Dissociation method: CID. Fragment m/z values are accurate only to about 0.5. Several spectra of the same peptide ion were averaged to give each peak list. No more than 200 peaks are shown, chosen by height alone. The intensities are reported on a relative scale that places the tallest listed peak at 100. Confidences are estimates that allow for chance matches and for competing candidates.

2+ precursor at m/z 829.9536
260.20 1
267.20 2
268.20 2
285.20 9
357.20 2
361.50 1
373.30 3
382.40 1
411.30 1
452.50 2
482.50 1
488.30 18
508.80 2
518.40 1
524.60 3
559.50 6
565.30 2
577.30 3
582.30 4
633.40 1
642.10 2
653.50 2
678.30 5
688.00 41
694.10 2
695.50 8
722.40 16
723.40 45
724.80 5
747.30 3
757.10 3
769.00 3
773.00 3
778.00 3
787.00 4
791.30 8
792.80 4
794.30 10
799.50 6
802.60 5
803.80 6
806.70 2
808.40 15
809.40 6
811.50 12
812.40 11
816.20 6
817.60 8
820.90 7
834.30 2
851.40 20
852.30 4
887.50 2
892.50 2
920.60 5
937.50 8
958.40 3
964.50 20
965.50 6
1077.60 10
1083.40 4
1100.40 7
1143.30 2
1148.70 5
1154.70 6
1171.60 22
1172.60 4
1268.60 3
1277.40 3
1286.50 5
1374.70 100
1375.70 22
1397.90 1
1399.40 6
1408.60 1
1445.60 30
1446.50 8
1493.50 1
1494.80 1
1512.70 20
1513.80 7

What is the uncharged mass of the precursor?
1657.893 Da; that is (m/z − 1.00728) times 2.

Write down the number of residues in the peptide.
Peptide length = 15 residues.

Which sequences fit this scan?
NVAPEALIEYADIIK
Confidence: 99%

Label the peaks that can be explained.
{"260.20": "y2", "267.20": "b3-H2O", "285.20": "b3", "373.30": "y3", "488.30": "y4", "565.30": "b6-NH3", "582.30": "b6", "678.30": "b7-NH3", "688.00": "y12++", "695.50": "b7", "722.40": "y6", "723.40": "y13++", "773.00": "y14++", "808.40": "b8", "809.40": "b8 13C", "820.90": "prec-H2O++", "834.30": "y7-NH3", "851.40": "y7", "852.30": "y7 13C", "937.50": "b9", "964.50": "y8", "965.50": "y8 13C", "1077.60": "y9", "1100.40": "b10", "1148.70": "y10", "1171.60": "b11", "1172.60": "b11 13C", "1268.60": "b12-H2O", "1286.50": "b12", "1374.70": "y12", "1375.70": "y12 13C", "1445.60": "y13", "1446.50": "y13 13C", "1494.80": "b14-H2O", "1512.70": "b14", "1513.80": "b14 13C"}